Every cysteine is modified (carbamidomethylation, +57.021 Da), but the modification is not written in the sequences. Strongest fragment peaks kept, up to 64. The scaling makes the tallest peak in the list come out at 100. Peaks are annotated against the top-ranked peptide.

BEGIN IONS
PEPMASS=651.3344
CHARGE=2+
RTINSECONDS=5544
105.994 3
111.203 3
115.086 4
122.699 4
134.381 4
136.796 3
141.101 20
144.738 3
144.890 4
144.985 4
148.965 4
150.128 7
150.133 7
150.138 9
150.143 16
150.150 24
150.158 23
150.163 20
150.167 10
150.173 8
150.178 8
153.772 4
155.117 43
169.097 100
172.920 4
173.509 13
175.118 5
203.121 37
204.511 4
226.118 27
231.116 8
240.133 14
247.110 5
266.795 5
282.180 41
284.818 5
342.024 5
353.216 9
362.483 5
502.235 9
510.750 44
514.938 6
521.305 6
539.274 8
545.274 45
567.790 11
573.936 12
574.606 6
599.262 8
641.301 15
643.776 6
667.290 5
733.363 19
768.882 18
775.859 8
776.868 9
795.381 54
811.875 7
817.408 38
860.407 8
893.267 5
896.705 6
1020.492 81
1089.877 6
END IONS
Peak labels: a2 at 141.101 | b2 at 169.097 | y1 at 175.118 | b3 at 282.180 | y8-NH3²⁺ at 502.235 | y8²⁺ at 510.750 | y4 at 599.262 | y6 at 795.381 | y8 at 1020.492
Putative IDs:
  PAIPQPVCTYR - 90%
Modified residues: only the fixed ones
Formula: C58H92N16O16S
Calculated monoisotopic mass: 1300.6598 Da
Mass error: -4.3 ppm
Matched intensity: 38%
Bonds covered: 5 of 10
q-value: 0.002
Neutral mass: 1300.654 Da

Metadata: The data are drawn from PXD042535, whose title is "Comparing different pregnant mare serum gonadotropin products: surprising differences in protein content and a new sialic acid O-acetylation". Source species: Equus caballus. Experimental condition: material: pregnant mare serum gonadotropin product; product: company C. Cleaved with trypsin. Mass spectrometer used: Q Exactive.